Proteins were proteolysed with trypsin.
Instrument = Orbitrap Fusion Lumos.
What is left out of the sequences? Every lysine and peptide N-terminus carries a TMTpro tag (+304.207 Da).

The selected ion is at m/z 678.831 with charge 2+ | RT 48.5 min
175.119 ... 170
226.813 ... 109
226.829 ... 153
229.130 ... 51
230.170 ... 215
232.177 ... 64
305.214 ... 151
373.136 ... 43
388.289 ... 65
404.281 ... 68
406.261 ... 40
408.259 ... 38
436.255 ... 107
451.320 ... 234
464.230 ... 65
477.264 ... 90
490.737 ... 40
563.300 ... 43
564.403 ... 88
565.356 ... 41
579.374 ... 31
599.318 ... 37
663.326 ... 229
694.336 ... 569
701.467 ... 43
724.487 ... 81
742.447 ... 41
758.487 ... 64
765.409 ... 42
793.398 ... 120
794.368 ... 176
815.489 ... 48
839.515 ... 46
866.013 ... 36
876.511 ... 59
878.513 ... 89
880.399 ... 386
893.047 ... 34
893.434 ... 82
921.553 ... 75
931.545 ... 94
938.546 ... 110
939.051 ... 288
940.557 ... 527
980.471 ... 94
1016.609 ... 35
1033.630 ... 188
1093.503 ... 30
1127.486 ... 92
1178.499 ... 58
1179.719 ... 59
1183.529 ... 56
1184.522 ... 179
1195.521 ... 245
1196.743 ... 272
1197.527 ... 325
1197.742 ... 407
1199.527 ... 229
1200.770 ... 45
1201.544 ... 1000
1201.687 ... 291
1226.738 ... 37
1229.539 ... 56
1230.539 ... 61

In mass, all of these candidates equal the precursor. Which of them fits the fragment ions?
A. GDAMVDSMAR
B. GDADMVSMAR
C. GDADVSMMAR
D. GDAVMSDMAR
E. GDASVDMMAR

B: GDADMVSMAR.

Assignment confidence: firm, 99%
Fragment ions: {"175.119": "y1", "464.230": "y4", "563.300": "y5", "694.336": "y6", "880.399": "y8", "477.264": "b2", "663.326": "b4", "794.368": "b5", "893.434": "b6", "980.471": "b7", "229.130": "y2-NH3", "1093.503": "b8-H2O", "305.214": "whole tag"}